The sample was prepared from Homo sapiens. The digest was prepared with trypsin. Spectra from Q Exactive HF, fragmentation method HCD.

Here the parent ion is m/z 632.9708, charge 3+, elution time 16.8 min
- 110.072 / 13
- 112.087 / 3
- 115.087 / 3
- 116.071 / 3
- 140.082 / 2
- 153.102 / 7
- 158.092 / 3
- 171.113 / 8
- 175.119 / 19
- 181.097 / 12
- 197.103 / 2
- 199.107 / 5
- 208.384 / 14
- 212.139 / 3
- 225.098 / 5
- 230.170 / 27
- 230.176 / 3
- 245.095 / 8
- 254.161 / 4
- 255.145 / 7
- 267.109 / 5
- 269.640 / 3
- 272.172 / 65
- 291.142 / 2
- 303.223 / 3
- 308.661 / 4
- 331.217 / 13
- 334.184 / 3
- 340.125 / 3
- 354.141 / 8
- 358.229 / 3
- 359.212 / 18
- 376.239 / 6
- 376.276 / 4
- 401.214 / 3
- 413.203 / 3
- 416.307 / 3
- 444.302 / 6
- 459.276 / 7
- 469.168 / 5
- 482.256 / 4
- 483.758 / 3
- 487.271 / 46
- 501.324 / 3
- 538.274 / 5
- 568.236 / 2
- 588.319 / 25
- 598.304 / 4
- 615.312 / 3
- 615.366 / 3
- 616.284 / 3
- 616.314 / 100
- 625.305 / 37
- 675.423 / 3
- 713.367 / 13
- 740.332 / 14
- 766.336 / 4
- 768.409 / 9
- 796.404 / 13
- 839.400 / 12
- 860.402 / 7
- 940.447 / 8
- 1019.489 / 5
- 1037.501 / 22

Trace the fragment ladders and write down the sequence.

Charge 3+ and m/z 632.9708 put the neutral mass of the precursor at 1895.891 Da.

y ladder, starting at 19.018 for water plus a proton, read from the C-terminus:
y1 175.119: +156.101 = R
y2 272.172: +97.053 = P
y3 401.214: +129.042 = E
y4 538.274: +137.060 = H
y5 625.305: +87.031 = S
y6 740.332: +115.027 = D
y7 839.400: +99.068 = V
y8 940.447: +101.047 = T
y9 1037.501: +97.054 = P
What is left from the last y ion to MH+: 859.40 = residues left unassigned

The b ladder begins at 1.007 (a proton) and is read from the N-terminus:
b1 359.212: +358.205 = E with the terminal +229.16
b2 487.271: +128.059 = Q
b3 616.314: +129.043 = E
b4 713.367: +97.053 = P
b5 860.402: +147.035 = M(+15.99)

Sequence matched: [+229.1629]-EQEPM[+15.9949]PTVDSHEPR (theoretical mass 1895.889 Da).

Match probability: 99%
Annotated peaks: imm(H) at 110.072, imm(R-17) at 112.087, y1-17 at 158.092, internal PT-28 at 171.113, y1 at 175.119, internal PT-18 at 181.097, internal SH-28 at 197.103, internal PT at 199.107, internal SH at 225.098, intact tag at 230.170, internal PM[+15.9949] at 245.095, y2-18 at 254.161, y2-17 at 255.145, internal HE at 267.109, y4(2+) at 269.640, y2 at 272.172, a1 at 331.217, internal DSH at 340.125, internal SHE at 354.141, b1 at 359.212, y3 at 401.214, internal PTVD at 413.203, a2 at 459.276, internal DSHE at 469.168, b2 at 487.271, y4 at 538.274, a3 at 588.319, b3-18 at 598.304, b3 at 616.314, y5 at 625.305, b4 at 713.367, y6 at 740.332, b5-64 at 796.404, y7 at 839.400, b5 at 860.402, y8 at 940.447, y9-18 at 1019.489, y9 at 1037.501